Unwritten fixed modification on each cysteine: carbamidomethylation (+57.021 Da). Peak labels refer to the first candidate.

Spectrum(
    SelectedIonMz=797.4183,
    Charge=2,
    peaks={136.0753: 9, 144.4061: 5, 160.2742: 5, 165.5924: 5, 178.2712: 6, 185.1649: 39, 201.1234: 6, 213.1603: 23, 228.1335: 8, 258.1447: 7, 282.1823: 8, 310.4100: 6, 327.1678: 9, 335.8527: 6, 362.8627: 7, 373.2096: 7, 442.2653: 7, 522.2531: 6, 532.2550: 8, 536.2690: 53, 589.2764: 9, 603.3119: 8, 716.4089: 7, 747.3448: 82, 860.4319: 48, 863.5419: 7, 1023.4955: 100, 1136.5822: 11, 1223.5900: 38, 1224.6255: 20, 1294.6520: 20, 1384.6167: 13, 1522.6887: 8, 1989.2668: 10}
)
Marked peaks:
532.2550  y_4
589.2764  y_5 +G
747.3448  y_7 +GT
860.4319  y_8 +L
1023.4955  y_9 +Y
1136.5822  y_10 +L
1294.6520  y_12 +AS
201.1234  b_2 +IS
603.3119  y_11-H2O^2
282.1823  b_3-H2O
716.4089  b_7-H2O
258.1447  int(SVA)
136.0753  imm(Y)
Best match: ISVASLYLGTGPMER 99%
Modified residues: none
Theoretical neutral mass: 1592.8232 Da
Bond coverage: 8 of 14
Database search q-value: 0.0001
From protein: CDP-diacylglycerol--glycerol-3-phosphate 3-phosphatidyltransferase (LOC113491892, A0A7E5V9C0)
Taxon: Trichoplusia ni
Measured neutral mass: 1592.822 Da
Residues the ladder does not order: I1-S2, A4-S5, G9-T10, P12-R15

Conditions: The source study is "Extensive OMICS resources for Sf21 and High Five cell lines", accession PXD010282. The study's record names Spodoptera frugiperda and Trichoplusia ni. Sample details: strain: High Five; material: cells; extract: tryptic peptides, high pH reversed-phase prefractionated; method: MaxQuant Andromeda peak list, HCD FTMS. Peptides were produced with trypsin as the protease. Peaks come from MaxQuant's processed lists, in which most multiply charged fragments are given as 1+.